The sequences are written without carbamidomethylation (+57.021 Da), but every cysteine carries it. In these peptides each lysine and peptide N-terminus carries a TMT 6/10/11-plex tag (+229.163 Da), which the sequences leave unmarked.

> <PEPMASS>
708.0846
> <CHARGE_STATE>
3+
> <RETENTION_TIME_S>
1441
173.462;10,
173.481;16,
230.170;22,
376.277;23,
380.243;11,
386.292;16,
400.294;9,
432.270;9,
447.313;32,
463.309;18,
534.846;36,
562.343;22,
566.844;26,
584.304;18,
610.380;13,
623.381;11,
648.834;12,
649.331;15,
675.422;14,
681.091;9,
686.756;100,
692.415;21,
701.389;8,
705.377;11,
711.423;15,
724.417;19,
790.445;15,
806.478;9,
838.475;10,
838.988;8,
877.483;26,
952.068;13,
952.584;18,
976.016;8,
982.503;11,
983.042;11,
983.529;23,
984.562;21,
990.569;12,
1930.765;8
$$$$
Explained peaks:
* 686.756 = prec-CH4SO+++
* 447.313 = y2
* 877.483 = y6
* 566.844 = b6++
* 376.277 = y1
* 562.343 = y3
* 230.170 = tag ion
* 724.417 = b9++
* 790.445 = y5
* 675.422 = y4
* 990.569 = y7
* 623.381 = b7++
* 838.475 = b11++
* 400.294 = b3++
Peptide call: KVIM[Oxidation]ADISDIDAK - very strong
Precursor mass error: -0.2 ppm
Intensity explained: 48%
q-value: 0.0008
Source protein: EF-hand domain-containing protein (CHLRE_17g718900v5, A0A2K3CQ62)
Position in protein: 730-742
Species: Chlamydomonas reinhardtii
Observed mass: 2121.232 Da

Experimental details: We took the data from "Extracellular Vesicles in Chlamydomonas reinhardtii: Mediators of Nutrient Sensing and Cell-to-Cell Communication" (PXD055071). Sampled organism(s): Chlamydomonas reinhardtii. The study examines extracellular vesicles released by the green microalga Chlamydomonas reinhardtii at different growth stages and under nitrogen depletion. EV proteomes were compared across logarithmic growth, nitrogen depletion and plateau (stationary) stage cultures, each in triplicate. Recorded for this sample: material: extracellular vesicles from culture medium. Proteins were proteolysed with trypsin. Instrument: Orbitrap Fusion, HCD.